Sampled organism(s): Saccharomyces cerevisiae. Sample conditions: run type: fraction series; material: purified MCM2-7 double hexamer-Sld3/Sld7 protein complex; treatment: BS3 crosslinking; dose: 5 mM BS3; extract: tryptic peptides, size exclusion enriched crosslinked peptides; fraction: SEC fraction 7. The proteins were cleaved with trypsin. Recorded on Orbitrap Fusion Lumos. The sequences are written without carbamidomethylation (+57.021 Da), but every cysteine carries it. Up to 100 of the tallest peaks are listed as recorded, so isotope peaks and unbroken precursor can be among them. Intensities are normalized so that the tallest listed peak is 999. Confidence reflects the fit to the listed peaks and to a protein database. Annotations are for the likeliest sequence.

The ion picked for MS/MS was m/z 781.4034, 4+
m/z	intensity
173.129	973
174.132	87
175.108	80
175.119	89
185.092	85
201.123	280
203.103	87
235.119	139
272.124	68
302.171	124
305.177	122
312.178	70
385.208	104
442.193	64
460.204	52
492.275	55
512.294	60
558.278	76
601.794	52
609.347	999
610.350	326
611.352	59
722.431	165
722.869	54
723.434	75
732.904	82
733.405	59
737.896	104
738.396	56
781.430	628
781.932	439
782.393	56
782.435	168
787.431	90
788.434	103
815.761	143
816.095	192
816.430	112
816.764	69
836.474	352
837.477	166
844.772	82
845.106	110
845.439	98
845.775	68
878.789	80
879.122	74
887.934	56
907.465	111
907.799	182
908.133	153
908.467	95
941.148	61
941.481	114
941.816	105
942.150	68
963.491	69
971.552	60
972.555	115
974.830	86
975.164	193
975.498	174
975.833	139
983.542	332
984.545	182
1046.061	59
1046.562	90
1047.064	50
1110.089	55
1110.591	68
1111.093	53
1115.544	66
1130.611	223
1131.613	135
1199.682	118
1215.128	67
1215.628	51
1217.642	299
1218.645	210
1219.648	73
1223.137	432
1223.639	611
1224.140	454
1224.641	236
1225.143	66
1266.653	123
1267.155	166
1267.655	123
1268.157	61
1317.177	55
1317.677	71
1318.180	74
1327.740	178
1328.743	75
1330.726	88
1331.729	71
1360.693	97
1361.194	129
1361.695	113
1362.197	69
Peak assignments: 175.119 -> y1 +R | 312.178 -> y2 +H | 512.294 -> y4 +TV | 609.347 -> y5 +P | 305.177 -> y5^2+ | 722.431 -> y6 +L | 836.474 -> y7 +N | 983.542 -> y8 +F | 492.275 -> y8^2+ | 1130.611 -> y9 +F | 1217.642 -> y10 +S | 1330.726 -> y11 +I | 1046.061 -> y17^2+ | 1110.089 -> y18^2+ +Q | 1223.137 -> y20^2+ +PE | 815.761 -> y20^3+ | 1266.653 -> y21^2+ +S | 844.772 -> y21^3+ | 1360.693 -> y23^2+ +ST | 907.465 -> y23^3+ | 941.148 -> y24^3+ +T | 974.830 -> y25^3+ +T | 201.123 -> b2 +SI | 302.171 -> b3 +T | 385.208 -> b4-H2O | 887.934 -> b16-H2O^2+ | 173.129 -> a2 | 175.108 -> internal TT-CO | 185.092 -> internal SP | 203.103 -> internal TT | 442.193 -> internal SPEQ | 174.132 -> a2 M+1 | 610.350 -> y5 M+1 | 611.352 -> y5 M+2 | 723.434 -> y6 M+1 | 816.095 -> y20^3+ M+1 | 816.430 -> y20^3+ M+2 | 816.764 -> y20^3+ M+3 | 837.477 -> y7 M+1 | 845.106 -> y21^3+ M+1 | 845.439 -> y21^3+ M+2 | 845.775 -> y21^3+ M+3 | 907.799 -> y23^3+ M+1 | 908.133 -> y23^3+ M+2 | 908.467 -> y23^3+ M+3 | 941.481 -> y24^3+ M+1 | 941.816 -> y24^3+ M+2 | 942.150 -> y24^3+ M+3 | 975.164 -> y25^3+ M+1 | 975.498 -> y25^3+ M+2 | 975.833 -> y25^3+ M+3 | 984.545 -> y8 M+1 | 1046.562 -> y17^2+ M+1 | 1047.064 -> y17^2+ M+2 | 1110.591 -> y18^2+ M+1 | 1111.093 -> y18^2+ M+2 | 1131.613 -> y9 M+1 | 1218.645 -> y10 M+1 | 1219.648 -> y10 M+2 | 1223.639 -> y20^2+ M+1 | 1224.140 -> y20^2+ M+2 | 1224.641 -> y20^2+ M+3 | 1267.155 -> y21^2+ M+1 | 1267.655 -> y21^2+ M+2 | 1268.157 -> y21^2+ M+3 | 1331.729 -> y11 M+1 | 1361.194 -> y23^2+ M+1 | 1361.695 -> y23^2+ M+2 | 1362.197 -> y23^2+ M+3
Leading candidate: SITTSTSPEQTERVFQISFFNLPTVHR (confidence 99%)
PTMs: none | Molecular formula: C139H216N38O44 | Theoretical neutral mass: 3121.5833 Da | Precursor error: +0.4 ppm | Share of listed intensity explained: 77% | Bond coverage: 17 of 26 | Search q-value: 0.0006 | Taxon: Saccharomyces cerevisiae | Neutral mass: 3121.584 Da | Order not shown by the fragments: S1-I2, S5-T6, P8-E9, T11-Q16, T24-V25